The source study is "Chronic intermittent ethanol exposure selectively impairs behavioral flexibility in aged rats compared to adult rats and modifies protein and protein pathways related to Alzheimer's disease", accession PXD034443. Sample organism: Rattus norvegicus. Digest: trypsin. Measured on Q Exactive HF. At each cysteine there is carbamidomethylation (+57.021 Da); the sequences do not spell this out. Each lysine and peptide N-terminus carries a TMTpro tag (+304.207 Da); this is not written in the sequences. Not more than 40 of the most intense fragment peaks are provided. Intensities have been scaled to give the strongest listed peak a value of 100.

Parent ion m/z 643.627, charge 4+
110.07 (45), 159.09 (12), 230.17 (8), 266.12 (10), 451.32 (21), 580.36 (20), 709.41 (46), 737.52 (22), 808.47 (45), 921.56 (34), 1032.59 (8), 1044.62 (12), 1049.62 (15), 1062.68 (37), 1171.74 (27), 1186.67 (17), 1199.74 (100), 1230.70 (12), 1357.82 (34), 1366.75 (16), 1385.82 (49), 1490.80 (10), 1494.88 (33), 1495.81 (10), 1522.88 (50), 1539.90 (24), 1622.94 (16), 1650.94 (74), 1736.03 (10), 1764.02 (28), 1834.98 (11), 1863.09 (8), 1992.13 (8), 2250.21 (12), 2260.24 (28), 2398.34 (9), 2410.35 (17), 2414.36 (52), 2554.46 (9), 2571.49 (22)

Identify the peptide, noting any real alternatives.
KPVEHWHQLVEEK
Probability correct: 0.99
Other possibilities: none found

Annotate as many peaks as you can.
110.07,imm(H)
159.09,imm(W)
266.12,int(HQ)
451.32,y1
580.36,y2
709.41,y3
737.52,b1
808.47,y4
921.56,y5
1032.59,y6-NH3
1049.62,y6
1062.68,b4
1171.74,a5
1186.67,y7
1199.74,b5
1357.82,a6
1385.82,b6
1494.88,a7
1522.88,b7
1622.94,a8
1650.94,b8
1736.03,a9
1764.02,b9
1834.98,y12
1863.09,b10
1992.13,b11
2571.49,parent